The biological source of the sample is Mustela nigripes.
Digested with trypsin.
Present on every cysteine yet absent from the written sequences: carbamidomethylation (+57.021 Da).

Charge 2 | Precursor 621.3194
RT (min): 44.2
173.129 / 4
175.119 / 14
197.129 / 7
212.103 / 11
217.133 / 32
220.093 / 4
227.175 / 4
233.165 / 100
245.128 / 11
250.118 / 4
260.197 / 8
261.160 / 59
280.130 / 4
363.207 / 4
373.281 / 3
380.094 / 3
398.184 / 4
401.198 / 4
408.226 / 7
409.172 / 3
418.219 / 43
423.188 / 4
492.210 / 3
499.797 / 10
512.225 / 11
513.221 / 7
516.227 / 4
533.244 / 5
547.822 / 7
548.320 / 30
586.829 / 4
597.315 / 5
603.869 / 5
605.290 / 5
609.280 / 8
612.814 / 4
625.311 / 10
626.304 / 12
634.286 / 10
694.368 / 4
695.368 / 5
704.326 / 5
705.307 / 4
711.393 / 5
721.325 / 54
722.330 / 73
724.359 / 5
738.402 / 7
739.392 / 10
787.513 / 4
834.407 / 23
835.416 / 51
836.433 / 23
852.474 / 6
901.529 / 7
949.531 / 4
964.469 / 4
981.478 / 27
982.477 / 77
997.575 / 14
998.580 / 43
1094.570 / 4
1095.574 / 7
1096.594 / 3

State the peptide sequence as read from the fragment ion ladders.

From precursor m/z 621.3194 and charge 2+, the neutral mass comes to 1240.624 Da.

Beginning at water plus a proton (19.018), read the y ions from the C-terminus:
y1 175.119: +156.101 = R
y3 418.219: +243.100 = a gap, perhaps D + Q, or E + N, or G + W
y4 533.244: +115.025 = D
y5 634.286: +101.042 = T
y6 721.325: +87.039 = S
y7 834.407: +113.082 = L/I
y8 981.478: +147.071 = F
y9 1094.570: +113.092 = L/I
How far from the last y ion to MH+? 147.06 = F

From the N-terminus, the b series, with one proton (1.007) as its origin:
b2 261.160: +260.153 = a gap, perhaps F + L/I
b3 408.226: +147.066 = F

These steps get as far as FLFLSTD{243.100}R, leaving the gaps open. Leu and Ile weigh the same, so both are written L.

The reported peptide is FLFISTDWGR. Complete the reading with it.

Gap 243.100 -> WG (243.101)
Its calculated mass is 1240.624 Da, and the precursor gives 1240.624.

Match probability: 0.99
Labelled peaks:
* 175.12 = y1+
* 233.17 = a2+
* 261.16 = b2+
* 401.20 = y3-NH3+
* 408.23 = b3+
* 418.22 = y3+
* 533.24 = y4+
* 634.29 = y5+
* 721.33 = y6+
* 834.41 = y7+
* 981.48 = y8+
* 1094.57 = y9+